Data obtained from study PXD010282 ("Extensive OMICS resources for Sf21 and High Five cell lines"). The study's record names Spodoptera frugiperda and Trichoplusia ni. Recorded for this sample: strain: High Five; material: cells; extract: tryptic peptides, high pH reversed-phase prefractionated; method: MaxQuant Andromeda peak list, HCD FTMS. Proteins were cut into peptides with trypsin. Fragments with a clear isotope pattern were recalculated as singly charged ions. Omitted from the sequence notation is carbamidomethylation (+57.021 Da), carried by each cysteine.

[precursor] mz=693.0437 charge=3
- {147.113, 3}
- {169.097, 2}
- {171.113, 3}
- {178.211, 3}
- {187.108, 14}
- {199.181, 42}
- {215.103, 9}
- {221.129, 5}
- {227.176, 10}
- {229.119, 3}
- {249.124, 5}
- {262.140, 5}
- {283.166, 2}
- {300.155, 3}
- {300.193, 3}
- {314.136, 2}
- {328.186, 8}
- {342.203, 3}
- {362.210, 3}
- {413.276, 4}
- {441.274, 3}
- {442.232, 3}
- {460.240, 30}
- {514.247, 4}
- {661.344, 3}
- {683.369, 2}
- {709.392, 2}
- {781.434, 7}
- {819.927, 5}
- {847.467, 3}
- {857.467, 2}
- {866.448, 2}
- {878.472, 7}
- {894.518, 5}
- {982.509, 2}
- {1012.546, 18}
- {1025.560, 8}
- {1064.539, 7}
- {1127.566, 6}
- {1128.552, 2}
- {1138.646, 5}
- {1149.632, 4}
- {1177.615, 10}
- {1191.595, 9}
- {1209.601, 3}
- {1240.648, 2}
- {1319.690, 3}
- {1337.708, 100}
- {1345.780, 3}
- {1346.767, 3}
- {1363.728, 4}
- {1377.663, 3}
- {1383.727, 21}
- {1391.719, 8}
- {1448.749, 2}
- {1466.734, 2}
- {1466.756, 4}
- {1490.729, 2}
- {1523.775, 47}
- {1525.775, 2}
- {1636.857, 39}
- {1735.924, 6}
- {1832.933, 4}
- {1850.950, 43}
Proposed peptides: {"IIN[Deamidated]VIGEPIDERGPIPTDK": "99%"}
Modified residues: deamidation on N3
Elemental formula: C92H153N23O31
Calculated monoisotopic mass: 2076.1103 Da
Share of listed intensity explained: 72%
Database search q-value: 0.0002
Order not fixed by the main ion series: E11-I15, P16-T17
Fragment annotation:
- {147.113, 3} <y1>
- {169.097, 2} <unassigned>
- {171.113, 3} <internal-IG>
- {178.211, 3} <unassigned>
- {187.108, 14} <internal-N[Deamidated]V-CO>
- {199.181, 42} <a2>
- {215.103, 9} <internal-N[Deamidated]V>
- {221.129, 5} <unassigned>
- {227.176, 10} <b2>
- {229.119, 3} <internal-IN[Deamidated]>
- {249.124, 5} <unassigned>
- {262.140, 5} <y2>
- {283.166, 2} <unassigned>
- {300.155, 3} <internal-IGE>
- {300.193, 3} <unassigned>
- {314.136, 2} <internal-PTD>
- {328.186, 8} <internal-IN[Deamidated]V>
- {342.203, 3} <b3>
- {362.210, 3} <unassigned>
- {413.276, 4} <a4>
- {441.274, 3} <b4>
- {442.232, 3} <y4-H2O>
- {460.240, 30} <y4>
- {514.247, 4} <unassigned>
- {661.344, 3} <unassigned>
- {683.369, 2} <unassigned>
- {709.392, 2} <y7-H2O>
- {781.434, 7} <unassigned>
- {819.927, 5} <unassigned>
- {847.467, 3} <unassigned>
- {857.467, 2} <unassigned>
- {866.448, 2} <unassigned>
- {878.472, 7} <unassigned>
- {894.518, 5} <unassigned>
- {982.509, 2} <unassigned>
- {1012.546, 18} <y9>
- {1025.560, 8} <unassigned>
- {1064.539, 7} <unassigned>
- {1127.566, 6} <y10>
- {1128.552, 2} <unassigned>
- {1138.646, 5} <unassigned>
- {1149.632, 4} <unassigned>
- {1177.615, 10} <unassigned>
- {1191.595, 9} <unassigned>
- {1209.601, 3} <unassigned>
- {1240.648, 2} <y11>
- {1319.690, 3} <y12-H2O>
- {1337.708, 100} <y12>
- {1345.780, 3} <unassigned>
- {1346.767, 3} <unassigned>
- {1363.728, 4} <unassigned>
- {1377.663, 3} <unassigned>
- {1383.727, 21} <unassigned>
- {1391.719, 8} <unassigned>
- {1448.749, 2} <y13-H2O>
- {1466.734, 2} <unassigned>
- {1466.756, 4} <y13>
- {1490.729, 2} <unassigned>
- {1523.775, 47} <y14>
- {1525.775, 2} <unassigned>
- {1636.857, 39} <y15>
- {1735.924, 6} <y16>
- {1832.933, 4} <y17-H2O>
- {1850.950, 43} <y17>